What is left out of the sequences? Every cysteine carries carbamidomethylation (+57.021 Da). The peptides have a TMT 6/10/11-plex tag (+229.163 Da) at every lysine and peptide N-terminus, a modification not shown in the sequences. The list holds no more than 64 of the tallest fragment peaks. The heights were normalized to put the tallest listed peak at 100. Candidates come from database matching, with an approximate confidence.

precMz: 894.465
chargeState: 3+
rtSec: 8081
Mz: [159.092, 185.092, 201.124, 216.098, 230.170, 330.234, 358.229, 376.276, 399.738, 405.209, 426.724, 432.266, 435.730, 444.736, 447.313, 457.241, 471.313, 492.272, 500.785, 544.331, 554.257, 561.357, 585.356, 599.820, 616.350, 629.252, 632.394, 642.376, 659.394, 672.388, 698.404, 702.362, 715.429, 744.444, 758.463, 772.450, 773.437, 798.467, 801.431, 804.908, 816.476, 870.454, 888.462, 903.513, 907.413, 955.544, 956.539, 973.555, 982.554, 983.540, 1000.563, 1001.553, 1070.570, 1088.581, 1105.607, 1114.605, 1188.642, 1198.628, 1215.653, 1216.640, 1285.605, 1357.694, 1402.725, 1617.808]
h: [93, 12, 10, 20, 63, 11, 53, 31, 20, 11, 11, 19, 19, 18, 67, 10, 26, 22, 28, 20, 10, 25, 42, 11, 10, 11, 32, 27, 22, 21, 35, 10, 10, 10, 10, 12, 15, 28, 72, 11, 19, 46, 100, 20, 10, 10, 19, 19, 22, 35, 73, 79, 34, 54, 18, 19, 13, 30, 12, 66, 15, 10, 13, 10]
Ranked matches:
1) QLNSESLSQWTNPSTM[Oxidation]ANAK | 90%
Chemical formula: C108[13C]8H187N29[15N]2O39S; Matched intensity: 73%; Bonds covered: 15 of 19; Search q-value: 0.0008; Source protein: Serpin B5 (SERPINB5, P36952); Protein positions: 249-268; Organism: Homo sapiens; Precursor neutral mass: 2680.373 Da; Order not fixed by the main ion series: T11-N12, P13-M16
Peaks accounted for:
- y1, 376.276
- y2, 447.313
- y3, 561.357
- y4, 632.394
- b1, 358.229
- b2, 471.313
- b3, 585.356
- b4, 672.388
- b5, 801.431
- b6, 888.462
- b7, 1001.553
- b8, 1088.581
- b9, 1216.640
- b10, 1402.725
- b12, 1617.808
- y3-NH3, 544.331
- y5-CH4SO, 715.429
- y6-CH4SO, 816.476
- y7-CH4SO, 903.513
- y8-CH4SO, 1000.563
- y9-CH4SO, 1114.605
- y10-CH4SO, 1215.653
- b6-H2O, 870.454
- b7-H2O, 983.540
- b8-H2O, 1070.570
- b9-H2O, 1198.628
- a1, 330.234
- a5, 773.437
- a7, 973.555
- a9, 1188.642
- int. PS, 185.092
- int. SL, 201.124
- int. SQ, 216.098
- immonium W, 159.092
- whole tag, 230.170

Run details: Sample source (organism): Homo sapiens. Sample details: material: lung tissue; clinical group: never-smoker lung adenocarcinoma without EGFR or ALK alteration; extract: tryptic peptides, high-pH reversed-phase fraction, global proteome; fraction: 8. The digestion used trypsin. Run on Q Exactive, fragmented with HCD.